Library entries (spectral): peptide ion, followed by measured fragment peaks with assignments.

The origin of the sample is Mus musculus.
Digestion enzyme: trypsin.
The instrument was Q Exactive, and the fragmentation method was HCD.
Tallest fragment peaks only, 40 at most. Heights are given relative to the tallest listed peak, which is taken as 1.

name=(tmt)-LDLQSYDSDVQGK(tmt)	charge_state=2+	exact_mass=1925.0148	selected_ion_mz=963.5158
100.097 | 0.024
120.081 | 0.027
136.076 | 0.103 = Y immonium
175.119 | 0.036
175.156 | 0.023
176.160 | 0.034
188.160 | 0.096
197.128 | 0.021
230.170 | 1.000 = whole tag
244.166 | 0.028
315.260 | 0.113 = a(1)
343.254 | 0.179 = b(1)
362.181 | 0.024
376.276 | 0.151 = y(1)
386.296 | 0.026
433.297 | 0.374 = y(2)
458.281 | 0.778 = b(2)
561.356 | 0.151 = y(3)
571.365 | 0.155 = b(3)
588.392 | 0.062
660.423 | 0.249 = y(4)
671.427 | 0.066 = a(4)
699.424 | 0.171 = b(4)
775.453 | 0.022 = y(5)
786.457 | 0.056 = b(5)
806.119 | 0.036
849.694 | 0.066
862.483 | 0.157 = y(6)
870.679 | 0.062
909.989 | 0.024
923.489 | 0.022
946.407 | 0.021
955.008 | 0.021 = prec-NH3 2+
955.500 | 0.036
977.514 | 0.036 = y(7)
1064.545 | 0.094 = b(7)
1228.608 | 0.032
1266.597 | 0.023 = b(9)
1267.607 | 0.093
1768.915 | 0.023
Probability correct: 99%

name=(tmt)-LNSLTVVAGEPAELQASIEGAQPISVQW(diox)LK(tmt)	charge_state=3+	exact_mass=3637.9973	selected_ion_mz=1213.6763
101.071 | 0.149 = Q immonium
141.102 | 0.342 = internal PA-CO
169.097 | 0.666 = internal PA
173.129 | 0.158 = internal SL-CO
183.149 | 0.357 = internal PI-CO
197.129 | 0.138
200.103 | 0.193 = internal QA
201.087 | 0.138 = internal AE
201.124 | 0.119 = internal SL
211.144 | 0.153 = internal PI
225.124 | 0.135 = internal EL-H2O
230.170 | 0.368 = whole tag
242.150 | 0.197 = internal LQ
243.134 | 0.135 = internal EL
269.125 | 0.131
280.166 | 0.164 = internal PIS-H2O
298.140 | 1.000 = internal EPA
298.176 | 0.120 = internal PIS
343.254 | 0.118 = b(1)
376.276 | 0.840 = y(1)
411.224 | 0.308 = internal PAEL
420.263 | 0.260
457.298 | 0.156 = b(2)
478.803 | 0.150
489.360 | 0.326 = y(2)
539.283 | 0.291 = internal PAELQ
544.330 | 0.216 = b(3)
657.413 | 0.275 = b(4)
690.403 | 0.204 = y(3)-NH3
707.429 | 0.233 = y(3)
740.451 | 0.239 = b(5)-H2O
758.461 | 0.410 = b(5)
835.488 | 0.372 = y(4)
839.519 | 0.265 = b(6)-H2O
857.530 | 0.588 = b(6)
934.557 | 0.146 = y(5)
956.599 | 0.584 = b(7)
1021.589 | 0.318 = y(6)
1027.636 | 0.296 = b(8)
1231.726 | 0.378 = y(8)
Probability correct: 90%

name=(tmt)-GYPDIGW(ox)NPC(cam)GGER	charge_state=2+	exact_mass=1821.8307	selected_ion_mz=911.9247
112.087 | 0.055 = R-NH3 immonium
115.087 | 0.103
116.071 | 0.053
136.076 | 0.073 = Y immonium
158.093 | 0.076 = y(1)-NH3
175.087 | 0.072
175.119 | 0.384 = y(1)
186.153 | 0.091
188.160 | 0.108
213.087 | 0.096 = internal PD
230.171 | 0.837 = whole tag
247.196 | 0.062
258.091 | 0.106 = internal PC(cam)
259.197 | 0.278 = a(1)
287.192 | 1.000 = b(1)
338.183 | 0.064
376.276 | 0.096
401.272 | 0.052
418.205 | 0.081 = y(4)
422.261 | 0.982 = a(2)
450.256 | 0.730 = b(2)
493.266 | 0.055
501.177 | 0.100 = internal PC(cam)GGE
539.340 | 0.188
590.353 | 0.052
615.258 | 0.071
658.262 | 0.099 = y(6)-NH3
662.335 | 0.987 = b(4)
675.289 | 0.169 = y(6)
772.304 | 0.072 = y(7)-NH3
775.421 | 0.102 = b(5)
832.442 | 0.156 = b(6)
892.005 | 0.077
973.395 | 0.196 = y(8)-H2O
1034.520 | 0.059 = b(7)
1048.426 | 0.137 = y(9)
1148.558 | 0.064 = b(8)
1161.512 | 0.367 = y(10)
1373.592 | 0.197 = y(12)
1665.708 | 0.077
Probability correct: 90%

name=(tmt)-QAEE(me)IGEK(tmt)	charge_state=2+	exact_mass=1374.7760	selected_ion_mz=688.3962
102.055 | 0.038 = E immonium
110.072 | 0.061
158.118 | 0.050
173.150 | 0.056
175.156 | 0.053
176.160 | 0.069
186.153 | 0.059
188.160 | 0.084
230.170 | 1.000 = whole tag
247.197 | 0.106
263.106 | 0.075
301.176 | 0.137
312.668 | 0.083
313.244 | 0.050
330.234 | 0.197 = a(1)
358.229 | 0.336 = b(1)
376.276 | 0.354 = y(1)
401.271 | 0.071 = a(2)
429.266 | 0.123 = b(2)
495.289 | 0.040
505.320 | 0.068 = y(2)
530.315 | 0.046 = a(3)
558.308 | 0.245 = b(3)
562.340 | 0.328 = y(3)
667.408 | 0.145
675.424 | 0.115 = y(4)
679.886 | 0.061 = prec-NH3 2+
680.396 | 0.179
701.367 | 0.228 = b(4)
786.456 | 0.049 = a(5)
814.451 | 0.091 = b(5)
818.483 | 0.052 = y(5)
871.469 | 0.049 = b(6)
947.527 | 0.045 = y(6)
1000.515 | 0.043 = b(7)
1018.562 | 0.110 = y(7)
1202.662 | 0.061
1218.659 | 0.119
1220.663 | 0.102
1221.668 | 0.105
Probability correct: 90%